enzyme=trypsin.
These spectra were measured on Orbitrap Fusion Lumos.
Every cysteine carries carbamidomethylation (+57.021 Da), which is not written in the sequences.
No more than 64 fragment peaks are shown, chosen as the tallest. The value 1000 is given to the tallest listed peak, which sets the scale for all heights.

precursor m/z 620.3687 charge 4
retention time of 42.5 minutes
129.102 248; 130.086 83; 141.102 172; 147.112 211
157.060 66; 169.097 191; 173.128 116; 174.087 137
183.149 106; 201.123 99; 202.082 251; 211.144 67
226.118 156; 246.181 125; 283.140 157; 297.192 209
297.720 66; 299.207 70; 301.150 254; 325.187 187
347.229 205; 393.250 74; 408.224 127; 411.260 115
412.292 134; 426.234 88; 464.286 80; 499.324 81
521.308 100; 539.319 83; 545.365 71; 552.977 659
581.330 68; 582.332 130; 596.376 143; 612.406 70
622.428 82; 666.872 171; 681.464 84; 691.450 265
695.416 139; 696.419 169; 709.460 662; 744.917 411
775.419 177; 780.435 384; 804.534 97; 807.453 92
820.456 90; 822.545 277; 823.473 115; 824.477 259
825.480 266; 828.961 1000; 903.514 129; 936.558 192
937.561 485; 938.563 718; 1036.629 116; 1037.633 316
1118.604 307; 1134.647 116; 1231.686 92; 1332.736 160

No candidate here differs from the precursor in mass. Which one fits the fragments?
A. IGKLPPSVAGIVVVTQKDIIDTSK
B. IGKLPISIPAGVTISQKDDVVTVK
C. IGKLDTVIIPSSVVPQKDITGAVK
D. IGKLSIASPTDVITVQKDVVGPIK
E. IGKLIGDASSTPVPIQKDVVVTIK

IGKLPISIPAGVTISQKDDVVTVK, listed as B. b and y ions matched: 4 for A, 19 for B, 5 for C, 5 for D and 3 for E.

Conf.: 99%
Interpreted peaks:
y16^2+	828.961
b7	709.460
y16^3+	552.977
y14^2+	744.917
y15^2+	780.435
y10	1118.604
b8	822.545
b7-18	691.450
y1-18	129.102
y1	147.112
y3	347.229
int(PA)	169.097
int(PAGV)	325.187
y7	775.419
b3-18^2+	141.102
y12^2+	666.872
y12	1332.736
int(PAG)	226.118
b4	412.292
y8	903.514
y2	246.181
int(IS-28)	173.128
int(LPIS)	411.260
int(LP-28)	183.149
int(IS)	201.123
b8-18	804.534
y11	1231.686
int(PAGVT)	426.234
a7	681.464
int(PAGVTI)	539.319
y1-17	130.086
b6	622.428
y5	545.365
b3	299.207
int(LP)	211.144